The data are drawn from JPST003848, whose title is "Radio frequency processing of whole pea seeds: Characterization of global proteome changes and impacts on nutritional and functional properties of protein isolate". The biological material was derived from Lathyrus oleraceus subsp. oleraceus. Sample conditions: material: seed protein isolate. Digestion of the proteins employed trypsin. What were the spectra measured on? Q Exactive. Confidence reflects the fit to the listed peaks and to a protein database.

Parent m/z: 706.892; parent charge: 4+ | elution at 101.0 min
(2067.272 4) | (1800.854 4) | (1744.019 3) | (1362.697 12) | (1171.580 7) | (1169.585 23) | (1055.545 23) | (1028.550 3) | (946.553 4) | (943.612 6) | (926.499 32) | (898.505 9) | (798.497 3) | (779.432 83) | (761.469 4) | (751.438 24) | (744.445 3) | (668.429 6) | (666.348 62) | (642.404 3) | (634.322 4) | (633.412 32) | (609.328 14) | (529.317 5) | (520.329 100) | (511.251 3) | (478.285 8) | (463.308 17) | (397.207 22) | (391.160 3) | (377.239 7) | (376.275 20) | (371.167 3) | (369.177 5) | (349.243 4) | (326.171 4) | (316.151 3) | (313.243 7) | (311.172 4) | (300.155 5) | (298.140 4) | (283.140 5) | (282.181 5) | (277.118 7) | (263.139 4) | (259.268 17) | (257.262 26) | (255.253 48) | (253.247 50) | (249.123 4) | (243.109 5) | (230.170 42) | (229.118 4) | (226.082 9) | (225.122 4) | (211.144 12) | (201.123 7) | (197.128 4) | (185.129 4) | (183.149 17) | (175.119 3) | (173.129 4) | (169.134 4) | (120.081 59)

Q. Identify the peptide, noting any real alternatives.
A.
#1 [TMT6plex]-FTMGLFENPLADLSLANQLGSK[TMT6plex]	99%

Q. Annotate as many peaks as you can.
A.
imm. F: 120.081
int(LS-CO): 173.129
int(PL-CO): 183.149
int(LA): 185.129
int(LS): 201.123
int(PL): 211.144
int(DL): 229.118
tag ion: 230.170
int(NQ): 243.109
int(FE-CO): 249.123
int(FE): 277.118
int(PLA): 282.181
int(DLS-H2O): 298.140
int(LAD): 300.155
int(DLS): 316.151
a1: 349.243
y1: 376.275
b1: 377.239
int(FEN): 391.160
int(PLAD): 397.207
y2: 463.308
b2: 478.285
y3: 520.329
b3: 609.328
y4: 633.412
b4: 666.348
y5-NH3: 744.445
a5: 751.438
y5: 761.469
b5: 779.432
a6: 898.505
b6: 926.499
y7: 946.553
b7: 1055.545
b8: 1169.585
b10-NH3: 1362.697